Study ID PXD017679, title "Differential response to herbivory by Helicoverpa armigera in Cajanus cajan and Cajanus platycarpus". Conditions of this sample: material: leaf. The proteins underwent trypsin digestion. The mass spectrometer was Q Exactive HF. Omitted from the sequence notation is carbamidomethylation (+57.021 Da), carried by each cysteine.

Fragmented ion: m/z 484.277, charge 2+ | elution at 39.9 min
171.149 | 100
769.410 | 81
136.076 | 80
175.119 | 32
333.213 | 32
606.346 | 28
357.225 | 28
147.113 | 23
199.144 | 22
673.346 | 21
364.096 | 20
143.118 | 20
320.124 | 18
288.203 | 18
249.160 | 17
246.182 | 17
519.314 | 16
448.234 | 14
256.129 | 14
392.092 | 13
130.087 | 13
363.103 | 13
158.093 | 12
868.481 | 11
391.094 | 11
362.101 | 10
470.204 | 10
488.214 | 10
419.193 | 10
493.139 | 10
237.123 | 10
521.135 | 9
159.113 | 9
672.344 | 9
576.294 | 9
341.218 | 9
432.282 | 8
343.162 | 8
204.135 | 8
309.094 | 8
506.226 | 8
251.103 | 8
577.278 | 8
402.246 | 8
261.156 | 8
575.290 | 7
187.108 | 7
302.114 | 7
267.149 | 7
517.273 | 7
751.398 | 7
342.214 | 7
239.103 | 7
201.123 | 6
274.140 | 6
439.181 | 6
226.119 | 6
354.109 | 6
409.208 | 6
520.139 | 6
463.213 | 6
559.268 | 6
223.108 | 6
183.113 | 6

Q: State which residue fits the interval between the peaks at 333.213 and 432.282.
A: With a residue mass of 99.068, valine (V) matches the gap of 99.069.

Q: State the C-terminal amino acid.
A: Lysine, i.e. K.

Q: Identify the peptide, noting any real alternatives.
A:
1. VVYSSVSVK (high)

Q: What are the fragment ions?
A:
130.09 y1-NH3+
136.08 immonium Y
147.11 y1+
159.11 int. SV-CO
171.15 a2+
187.11 int. SV
199.14 b2+
223.11 int. YS-CO
246.18 y2+
251.10 int. YS
256.13 int. SSV-H2O
274.14 int. SSV
333.21 y3+
432.28 y4+
519.31 y5+
606.35 y6+
751.40 y7-H2O+
769.41 y7+
868.48 y8+

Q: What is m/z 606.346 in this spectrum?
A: The signal at m/z 606.346 corresponds to y6+, namely the last 6 residues (SSVSVK), charge 1+.

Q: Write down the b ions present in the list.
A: b2.